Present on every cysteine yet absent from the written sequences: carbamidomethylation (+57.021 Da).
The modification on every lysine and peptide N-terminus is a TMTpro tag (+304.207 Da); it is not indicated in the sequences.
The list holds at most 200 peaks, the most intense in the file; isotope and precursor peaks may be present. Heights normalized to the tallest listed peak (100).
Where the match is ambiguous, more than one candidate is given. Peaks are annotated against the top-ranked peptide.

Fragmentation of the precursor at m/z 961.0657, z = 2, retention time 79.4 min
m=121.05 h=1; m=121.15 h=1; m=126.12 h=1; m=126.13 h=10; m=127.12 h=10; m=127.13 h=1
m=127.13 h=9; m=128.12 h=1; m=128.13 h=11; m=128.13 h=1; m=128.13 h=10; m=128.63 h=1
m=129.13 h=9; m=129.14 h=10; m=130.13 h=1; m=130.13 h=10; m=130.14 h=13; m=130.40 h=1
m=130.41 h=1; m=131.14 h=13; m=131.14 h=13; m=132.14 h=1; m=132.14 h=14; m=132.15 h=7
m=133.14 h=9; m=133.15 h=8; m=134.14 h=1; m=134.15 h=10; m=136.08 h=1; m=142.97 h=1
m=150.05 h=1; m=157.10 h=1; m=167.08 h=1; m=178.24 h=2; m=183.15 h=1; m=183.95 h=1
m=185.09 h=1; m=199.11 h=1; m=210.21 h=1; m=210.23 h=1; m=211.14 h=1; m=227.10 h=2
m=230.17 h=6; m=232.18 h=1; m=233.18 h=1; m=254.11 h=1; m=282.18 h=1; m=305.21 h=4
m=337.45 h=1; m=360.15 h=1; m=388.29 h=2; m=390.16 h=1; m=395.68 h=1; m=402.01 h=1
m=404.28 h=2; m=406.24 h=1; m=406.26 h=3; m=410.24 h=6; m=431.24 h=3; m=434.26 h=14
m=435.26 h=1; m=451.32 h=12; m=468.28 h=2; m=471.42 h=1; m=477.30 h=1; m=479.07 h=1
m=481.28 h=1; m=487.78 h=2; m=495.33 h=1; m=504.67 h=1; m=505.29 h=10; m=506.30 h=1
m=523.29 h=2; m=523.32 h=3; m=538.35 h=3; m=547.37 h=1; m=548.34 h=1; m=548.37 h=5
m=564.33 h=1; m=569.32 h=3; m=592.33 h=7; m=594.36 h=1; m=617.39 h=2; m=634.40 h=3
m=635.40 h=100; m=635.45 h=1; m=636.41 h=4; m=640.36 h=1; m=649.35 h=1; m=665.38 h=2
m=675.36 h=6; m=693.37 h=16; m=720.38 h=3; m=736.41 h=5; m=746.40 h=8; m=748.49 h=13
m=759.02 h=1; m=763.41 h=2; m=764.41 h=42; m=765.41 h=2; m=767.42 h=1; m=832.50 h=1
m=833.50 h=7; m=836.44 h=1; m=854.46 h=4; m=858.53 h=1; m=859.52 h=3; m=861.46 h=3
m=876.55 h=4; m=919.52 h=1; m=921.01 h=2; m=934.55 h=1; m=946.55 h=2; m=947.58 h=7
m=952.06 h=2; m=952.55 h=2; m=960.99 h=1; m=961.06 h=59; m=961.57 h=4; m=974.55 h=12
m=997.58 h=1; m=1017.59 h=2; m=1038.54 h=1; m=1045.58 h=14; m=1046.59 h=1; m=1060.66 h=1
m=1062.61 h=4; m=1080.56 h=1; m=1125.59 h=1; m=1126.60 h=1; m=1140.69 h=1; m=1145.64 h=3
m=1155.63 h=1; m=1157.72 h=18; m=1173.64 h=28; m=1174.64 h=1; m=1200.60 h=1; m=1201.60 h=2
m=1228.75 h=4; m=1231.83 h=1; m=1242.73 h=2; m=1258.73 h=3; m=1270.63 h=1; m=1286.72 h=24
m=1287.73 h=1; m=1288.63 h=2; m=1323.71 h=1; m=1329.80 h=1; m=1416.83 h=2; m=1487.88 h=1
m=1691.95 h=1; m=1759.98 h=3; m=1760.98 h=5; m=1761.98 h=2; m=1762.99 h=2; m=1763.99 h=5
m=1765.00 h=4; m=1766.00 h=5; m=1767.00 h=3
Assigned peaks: 451.32 y1+; 538.35 y2+; 635.40 y3+; 748.49 y4+; 876.55 y5+; 947.58 y6+; 1060.66 y7+; 1157.72 y8+; 1228.75 y9+; 1329.80 y10+; 1416.83 y11+; 1487.88 y12+; 434.26 b1+; 505.29 b2+; 592.33 b3+; 693.37 b4+; 764.41 b5+; 861.46 b6+; 974.55 b7+; 1045.58 b8+; 1173.64 b9+; 1286.72 b10+; 617.39 y3-H2O+; 858.53 y5-H2O+; 859.52 y5-NH3+; 1140.69 y8-NH3+; 675.36 b4-H2O+; 746.40 b5-H2O+; 1155.63 b9-H2O+; 406.26 a1+; 477.30 a2+; 564.33 a3+; 665.38 a4+; 736.41 a5+; 946.55 a7+; 1017.59 a8+; 1145.64 a9+; 1258.73 a10+; 952.06 p-H2O++; 961.06 p++; 157.10 int PS-CO; 167.08 int PS-H2O; 183.15 int PL-CO; 185.09 int PS; 211.14 int PL; 282.18 int APL; 410.24 int PLAQ; 523.32 int PLAQI; 305.21 intact tag; 126.12 tag reporter; 126.13 tag reporter; 127.12 tag reporter; 127.13 tag reporter; 127.13 tag reporter; 128.12 tag reporter; 128.13 tag reporter; 128.13 tag reporter; 128.13 tag reporter; 129.13 tag reporter; 129.14 tag reporter; 130.13 tag reporter; 130.13 tag reporter; 130.14 tag reporter; 131.14 tag reporter; 131.14 tag reporter; 132.14 tag reporter; 132.14 tag reporter; 132.15 tag reporter; 133.14 tag reporter; 133.15 tag reporter; 134.14 tag reporter; 134.15 tag reporter; 435.26 b1+ isotope; 506.30 b2+ isotope; 636.41 y3+ isotope; 765.41 b5+ isotope; 952.55 p-H2O++ isotope; 961.57 p++ isotope; 1046.59 b8+ isotope; 1174.64 b9+ isotope; 1287.73 b10+ isotope
Match: EASTAPLAQIPSK
Posterior probability: 0.99
Modifications: only the fixed ones
Elemental formula: C73[13C]14H147N17[15N]4O26
Theoretical neutral mass: 1920.1177 Da
Share of listed intensity explained: 83%
Backbone bonds with an ion: 12 of 12
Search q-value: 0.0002
Protein: Long-chain fatty acid transport protein 1 (SLC27A1, Q6PCB7)
Position in protein: 226-238
Precursor neutral mass: 1920.117 Da
Apparently also in the isolation window: YTPTSPSYSPSSPEYTPTSPK [z=3] - 548.37 y2+; 569.32 b2+; 767.42 b4+; 833.50 y5+; 854.46 b5+; 934.55 y6+; 1038.54 b7+; 1201.60 b8+; 1288.63 b9+; 1323.71 y9+

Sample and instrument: The sample was taken from Homo sapiens. Experimental condition: strain: GSC456; material: glioblastoma stem cells; health: glioblastoma; fraction: 04. The proteins underwent trypsin digestion. Fragmentation: HCD; instrument: Orbitrap Fusion Lumos.